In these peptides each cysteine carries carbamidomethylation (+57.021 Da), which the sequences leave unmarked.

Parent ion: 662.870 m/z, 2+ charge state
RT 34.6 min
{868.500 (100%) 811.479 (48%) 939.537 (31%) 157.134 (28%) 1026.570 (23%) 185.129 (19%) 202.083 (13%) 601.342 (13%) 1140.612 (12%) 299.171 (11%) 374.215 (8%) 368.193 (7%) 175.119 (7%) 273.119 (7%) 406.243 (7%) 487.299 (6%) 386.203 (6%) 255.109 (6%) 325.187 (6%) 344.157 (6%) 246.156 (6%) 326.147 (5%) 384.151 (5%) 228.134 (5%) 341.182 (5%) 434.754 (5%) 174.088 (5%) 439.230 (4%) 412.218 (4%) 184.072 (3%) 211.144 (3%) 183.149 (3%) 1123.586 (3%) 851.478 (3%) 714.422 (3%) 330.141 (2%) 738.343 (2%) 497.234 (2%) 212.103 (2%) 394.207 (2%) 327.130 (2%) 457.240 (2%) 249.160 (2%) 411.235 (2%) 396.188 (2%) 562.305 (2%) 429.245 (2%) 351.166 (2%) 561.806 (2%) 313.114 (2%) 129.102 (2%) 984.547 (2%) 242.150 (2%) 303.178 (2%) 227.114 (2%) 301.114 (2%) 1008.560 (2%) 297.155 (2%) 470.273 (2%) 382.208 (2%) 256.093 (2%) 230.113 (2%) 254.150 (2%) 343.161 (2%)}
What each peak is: a2+ (157.134), int(NS-CO) (174.088), y1+ (175.119), int(PI-CO) (183.149), int(NS-H2O) (184.072), b2+ (185.129), int(NS) (202.083), int(PI) (211.144), int(LN) (228.134), int(IQ) (242.150), y2+ (246.156), int(NSA-H2O) (255.109), int(NSA) (273.119), b3+ (299.171), int(PIN) (325.187), int(NSAG) (330.141), b4-H2O+ (368.193), y3+ (374.215), int(GPIN) (382.208), b4+ (386.203), y7++ (406.243), a5+ (429.245), y8++ (434.754), b5-H2O+ (439.230), b5+ (457.240), y9++ (470.273), y4+ (487.299), b6-NH3+ (497.234), y11-H2O++ (561.806), y11-H2O++ isotope (562.305), y5+ (601.342), y6+ (714.422), y7+ (811.479), y8-NH3+ (851.478), y8+ (868.500), y9+ (939.537), y10-H2O+ (1008.560), y10+ (1026.570), y11-NH3+ (1123.586), y11+ (1140.612)
Best hit: ALNSAGPINIQAR
Probability: 0.99
Modifications: none; Formula: C56H97N19O18; Share of listed intensity explained: 88%; Cleavages seen: 11 of 12; Protein match: Slr1616 protein (slr1616, P72894); Taxon: Synechocystis sp.; Precursor neutral mass: 1323.725 Da

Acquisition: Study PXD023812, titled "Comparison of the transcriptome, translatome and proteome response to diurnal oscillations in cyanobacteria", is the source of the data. organism=Synechocystis sp. PCC 6803 substr. GT-I. Protein digestion was performed with trypsin. The spectra come from Q Exactive HF, and fragmentation was by HCD.